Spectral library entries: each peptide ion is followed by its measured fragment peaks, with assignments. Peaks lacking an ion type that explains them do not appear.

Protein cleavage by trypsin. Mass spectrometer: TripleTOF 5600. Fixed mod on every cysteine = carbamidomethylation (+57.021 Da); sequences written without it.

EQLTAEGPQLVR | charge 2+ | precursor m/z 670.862
215.141 65 internal LT
240.100 358 b2-18
241.082 108 b2-17
258.105 270 b2
274.190 138 y2
353.180 179 b3-18
371.192 157 b3
454.233 265 b4-18
525.273 103 b5-18
612.374 309 y5
652.372 119 y6-17
654.309 119 b6-18
661.852 104 p-18(2+)
781.425 49 y7-17
798.448 861 y7
808.396 49 b8-18
851.488 70 y8-18
869.480 802 y8
970.530 999 y9
1067.535 32 b10
1083.625 685 y10
1148.612 32 b11-18
1340.714 749 p
Probability: 0.99

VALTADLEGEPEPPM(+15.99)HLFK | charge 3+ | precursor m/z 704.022
102.056 44 E immonium
143.118 129 a2
171.113 227 b2
199.107 39 internal EP-28
215.137 36 internal LT
227.104 124 internal EP
243.133 52 internal LE
284.197 133 b3
288.121 121 internal TAD
294.185 60 y2
300.155 53 internal ADL
367.237 39 b4-18
385.244 79 b4
401.202 78 internal LTAD
429.197 41 internal ADLE
544.327 78 y4
556.283 155 y9(2+)
571.313 52 b6
698.360 54 p-17(3+)
739.356 47 internal PPM(+15.99)HLF
788.418 85 y6
813.429 45 b8
821.468 485 y7-64
827.887 137 y14(2+)
885.459 999 y7
981.486 38 b10-18
999.503 77 b10
1014.523 23 y8
1047.556 163 y9-64
1111.554 420 y9
1225.596 15 b12
1233.633 101 y11-64
1240.595 20 y10
1297.624 95 y11
1426.657 41 y12
1539.754 77 y13
1725.818 164 y15
1826.870 310 y16
1939.943 372 y17
2010.993 126 y18
2110.053 443 p
Probability: 0.99

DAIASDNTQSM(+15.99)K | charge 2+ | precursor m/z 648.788
159.074 106 a2
187.071 147 b2
272.159 133 a3
294.144 90 y2
300.155 452 b3
371.196 180 b4
381.177 195 y3
610.288 84 y5
639.784 148 p-18(2+)
640.269 65 p-17(2+)
724.327 153 y6
839.357 196 y7
862.388 258 y8-64
908.367 85 y8-18
916.392 123 b9
926.388 675 y8
933.420 384 y9-64
979.418 85 y9-18
980.391 90 y9-17
997.427 999 y9
1003.421 24 b10
1110.508 103 y10
1296.572 437 p
Probability: 0.99

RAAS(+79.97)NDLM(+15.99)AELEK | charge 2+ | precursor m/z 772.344
147.112 15 y1
228.145 12 b2
258.142 21 y2-18
276.156 19 y2
368.207 17 b4-98
389.240 35 y3
429.200 14 b8-98(2+)
597.273 55 b6-98
695.249 26 b6
710.363 35 b7-98
808.330 19 b7
857.385 10 b8-98
955.370 11 b8
1057.475 36 b10-98
1155.439 17 b10
1170.549 14 b11-98
1268.528 11 b11
1299.598 17 b12-98
1543.684 999 p
Probability: 0.99

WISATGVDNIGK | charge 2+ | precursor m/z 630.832
159.088 106 W immonium
272.176 676 a2
300.169 76 b2
317.213 76 y3
387.194 61 b3
546.280 96 y5
622.317 76 p-17(2+)
702.370 233 y7
803.427 185 y8
874.469 62 y9
943.479 76 y10-18
944.459 30 b9
961.489 999 y10
1056.562 30 y11-18
1074.579 96 y11
Probability: 0.99